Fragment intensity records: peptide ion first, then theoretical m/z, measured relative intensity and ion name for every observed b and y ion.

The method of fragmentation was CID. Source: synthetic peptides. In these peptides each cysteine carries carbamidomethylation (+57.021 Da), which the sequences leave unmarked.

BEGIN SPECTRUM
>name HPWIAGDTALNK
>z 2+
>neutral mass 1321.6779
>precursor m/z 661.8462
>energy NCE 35
235.119 (41%) [b2]
261.156 (6%) [y2]
374.240 (3%) [y3]
389.188 (2%) [b7++]
421.198 (9%) [b3]
439.711 (2%) [b8++]
445.277 (1%) [y4]
451.751 (1%) [y9++]
531.772 (4%) [b10++]
534.282 (3%) [b4]
544.790 (2%) [y10++]
546.325 (27%) [y5]
588.793 (3%) [b11++]
593.317 (100%) [y11++]
605.319 (4%) [b5]
718.373 (10%) [y7]
777.368 (8%) [b7]
789.410 (16%) [y8]
878.416 (1%) [b8]
902.494 (31%) [y9]
949.453 (13%) [b9]
1062.537 (7%) [b10]
1088.573 (95%) [y10]
1176.580 (5%) [b11]
1185.626 (9%) [y11]
END SPECTRUM

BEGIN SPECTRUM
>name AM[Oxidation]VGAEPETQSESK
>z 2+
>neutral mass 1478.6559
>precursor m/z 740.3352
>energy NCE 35
219.080 (3%) [b2]
234.145 (1%) [y2]
318.148 (5%) [b3]
375.170 (3%) [b4]
446.207 (7%) [b5]
450.219 (6%) [y4]
575.249 (37%) [b6]
578.278 (3%) [y5]
631.299 (16%) [y12++]
679.326 (5%) [y6]
704.817 (2%) [y13++]
801.345 (3%) [b8]
808.368 (1%) [y7]
902.392 (2%) [b9]
905.421 (100%) [y8]
1030.451 (5%) [b10]
1034.464 (31%) [y9]
1105.501 (11%) [y10]
1117.483 (1%) [b11]
1162.522 (31%) [y11]
1246.526 (4%) [b12]
1261.591 (24%) [y12]
1333.558 (2%) [b13]
END SPECTRUM

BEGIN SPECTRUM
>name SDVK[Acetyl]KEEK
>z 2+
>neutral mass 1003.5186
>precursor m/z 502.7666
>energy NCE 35
147.113 (3%) [y1]
203.066 (5%) [b2]
276.155 (23%) [y2]
302.135 (4%) [b3]
352.203 (2%) [y5++]
365.193 (1%) [b6++]
401.737 (100%) [y6++]
405.198 (7%) [y3]
429.714 (2%) [b7++]
459.251 (11%) [y7++]
472.240 (13%) [b4]
533.293 (17%) [y4]
600.335 (4%) [b5]
703.398 (25%) [y5]
729.378 (37%) [b6]
802.467 (21%) [y6]
858.420 (21%) [b7]
END SPECTRUM